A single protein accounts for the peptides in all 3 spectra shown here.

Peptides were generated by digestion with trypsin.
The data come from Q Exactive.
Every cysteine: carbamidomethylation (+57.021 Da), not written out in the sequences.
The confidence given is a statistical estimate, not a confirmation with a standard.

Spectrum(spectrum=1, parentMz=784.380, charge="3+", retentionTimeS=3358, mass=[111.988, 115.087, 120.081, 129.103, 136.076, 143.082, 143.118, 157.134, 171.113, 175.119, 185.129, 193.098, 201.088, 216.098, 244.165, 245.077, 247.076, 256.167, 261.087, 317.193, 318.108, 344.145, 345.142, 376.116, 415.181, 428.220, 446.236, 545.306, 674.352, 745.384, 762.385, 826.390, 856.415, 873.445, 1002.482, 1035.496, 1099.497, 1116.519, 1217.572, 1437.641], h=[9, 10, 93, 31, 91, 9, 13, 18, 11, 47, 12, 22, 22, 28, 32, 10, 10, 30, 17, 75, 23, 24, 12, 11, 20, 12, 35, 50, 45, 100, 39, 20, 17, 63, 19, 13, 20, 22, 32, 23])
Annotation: 175.12 -> y(1) +R, 317.19 -> y(3) +AA, 446.24 -> y(4) +E, 545.31 -> y(5) +V, 674.35 -> y(6) +E, 745.38 -> y(7) +A, 873.45 -> y(8) +Q, 1002.48 -> y(9) +E, 1116.52 -> y(10) +N, 1217.57 -> y(11) +T, 143.08 -> b(2) +AA, 256.17 -> b(3) +I, 428.22 -> y(4)-H2O, 856.42 -> y(8)-NH3, 1099.50 -> y(10)-NH3, 115.09 -> a(2), 143.12 -> int. VA-CO, 157.13 -> int. AI-CO, 171.11 -> int. VA, 185.13 -> int. AI, 201.09 -> int. AE, 216.10 -> int. TN, 245.08 -> int. DE, 247.08 -> int. MD, 344.15 -> int. DEV, 345.14 -> int. TNE, 376.12 -> int. MDE, 415.18 -> int. DEVA, 136.08 -> Y immonium
Assignment: AAIMDEVAIGYTNEQAEVEAAR 99%

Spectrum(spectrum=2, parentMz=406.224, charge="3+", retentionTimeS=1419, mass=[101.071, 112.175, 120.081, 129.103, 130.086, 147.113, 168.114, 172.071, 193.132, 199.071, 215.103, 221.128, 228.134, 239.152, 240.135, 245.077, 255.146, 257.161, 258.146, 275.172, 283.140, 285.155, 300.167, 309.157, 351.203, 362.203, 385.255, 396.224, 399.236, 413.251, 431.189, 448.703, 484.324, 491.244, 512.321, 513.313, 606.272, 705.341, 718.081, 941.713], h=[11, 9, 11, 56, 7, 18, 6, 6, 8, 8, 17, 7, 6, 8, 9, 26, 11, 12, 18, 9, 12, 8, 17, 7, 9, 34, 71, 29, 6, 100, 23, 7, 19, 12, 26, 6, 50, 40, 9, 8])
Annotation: 147.11 -> y(1) +K, 275.17 -> y(2) +Q, 362.20 -> y(3) +S, 491.24 -> y(4) +E, 606.27 -> y(5) +D, 705.34 -> y(6) +V, 300.17 -> b(3) +KGN, 413.25 -> b(4) +I, 512.32 -> b(5) +V, 129.10 -> y(1)-H2O, 130.09 -> y(1)-NH3, 257.16 -> y(2)-H2O, 258.15 -> y(2)-NH3, 168.11 -> b(2)-H2O, 283.14 -> b(3)-NH3, 396.22 -> b(4)-NH3, 385.26 -> a(4), 484.32 -> a(5), 172.07 -> int. GN, 215.10 -> int. VD, 228.13 -> int. NI, 245.08 -> int. DE, 285.16 -> int. GNI, 101.07 -> Q immonium
Assignment: KGNIVVDESQK 99%

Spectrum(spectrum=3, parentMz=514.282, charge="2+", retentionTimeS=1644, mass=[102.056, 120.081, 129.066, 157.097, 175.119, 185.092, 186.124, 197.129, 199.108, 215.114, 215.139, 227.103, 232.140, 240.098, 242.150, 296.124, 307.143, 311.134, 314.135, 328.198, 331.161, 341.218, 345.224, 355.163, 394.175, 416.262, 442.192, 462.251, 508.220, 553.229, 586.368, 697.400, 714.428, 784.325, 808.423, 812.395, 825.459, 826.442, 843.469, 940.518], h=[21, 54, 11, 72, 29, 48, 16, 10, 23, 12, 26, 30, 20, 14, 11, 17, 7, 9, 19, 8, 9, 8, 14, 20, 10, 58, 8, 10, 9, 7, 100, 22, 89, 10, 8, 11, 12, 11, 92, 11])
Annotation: 175.12 -> y(1) +R, 232.14 -> y(2) +G, 345.22 -> y(3) +I, 416.26 -> y(4) +A, 586.37 -> y(6) +AV, 714.43 -> y(7) +Q, 843.47 -> y(8) +E, 940.52 -> y(9) +P, 185.09 -> b(2) +SP, 314.14 -> b(3) +E, 442.19 -> b(4) +Q, 215.11 -> y(2)-NH3, 328.20 -> y(3)-NH3, 697.40 -> y(7)-NH3, 825.46 -> y(8)-H2O, 826.44 -> y(8)-NH3, 462.25 -> y(9)-NH3 2+, 296.12 -> b(3)-H2O, 157.10 -> a(2), 199.11 -> int. PE-CO, 227.10 -> int. PE, 242.15 -> int. AVA, 341.22 -> int. VAIG, 355.16 -> int. PEQ, 102.06 -> E immonium
Assignment: SPEQAVAIGR 99%

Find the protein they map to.
Oxidoreductase (gltA, S5ZM04, Treponema pedis).

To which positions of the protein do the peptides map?
AAIMDEVAIGYTNEQAEVEAAR (57-78), SPEQAVAIGR (148-157), KGNIVVDESQK (455-465).

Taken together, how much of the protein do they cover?
The sequence coverage is 43 of 505 residues, equal to 9%.